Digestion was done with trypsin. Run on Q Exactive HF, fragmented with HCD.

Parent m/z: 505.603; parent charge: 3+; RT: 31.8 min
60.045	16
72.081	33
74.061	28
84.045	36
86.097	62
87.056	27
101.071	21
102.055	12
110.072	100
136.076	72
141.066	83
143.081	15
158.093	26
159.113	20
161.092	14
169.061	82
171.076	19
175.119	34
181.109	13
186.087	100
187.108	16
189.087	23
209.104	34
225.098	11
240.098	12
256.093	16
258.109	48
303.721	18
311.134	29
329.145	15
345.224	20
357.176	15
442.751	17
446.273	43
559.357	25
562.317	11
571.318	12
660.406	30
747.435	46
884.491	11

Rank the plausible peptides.
ANSTSVAHSTITGIR, probability 99%

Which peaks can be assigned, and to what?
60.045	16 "imm(S)"
72.081	33 "imm(V)"
74.061	28 "imm(T)"
84.045	36 "unknown"
86.097	62 "imm(L/I)"
87.056	27 "imm(N)"
101.071	21 "unknown"
102.055	12 "unknown"
110.072	100 "imm(H)"
136.076	72 "unknown"
141.066	83 "unknown"
143.081	15 "unknown"
158.093	26 "a2"
159.113	20 "internal SV-CO"
161.092	14 "internal ST-CO"
169.061	82 "b2-NH3"
171.076	19 "internal ST-H2O"
175.119	34 "y1"
181.109	13 "internal AH-CO"
186.087	100 "b2"
187.108	16 "internal SV"
189.087	23 "internal ST"
209.104	34 "internal AH"
225.098	11 "internal HS"
240.098	12 "unknown"
256.093	16 "b3-NH3"
258.109	48 "unknown"
303.721	18 "unknown"
311.134	29 "unknown"
329.145	15 "unknown"
345.224	20 "y3"
357.176	15 "unknown"
442.751	17 "y8++"
446.273	43 "y4"
559.357	25 "y5"
562.317	11 "y11-H2O++"
571.318	12 "y11++"
660.406	30 "y6"
747.435	46 "y7"
884.491	11 "y8"

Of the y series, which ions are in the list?
y1, y3, y4, y5, y6, y7, y8 and y11.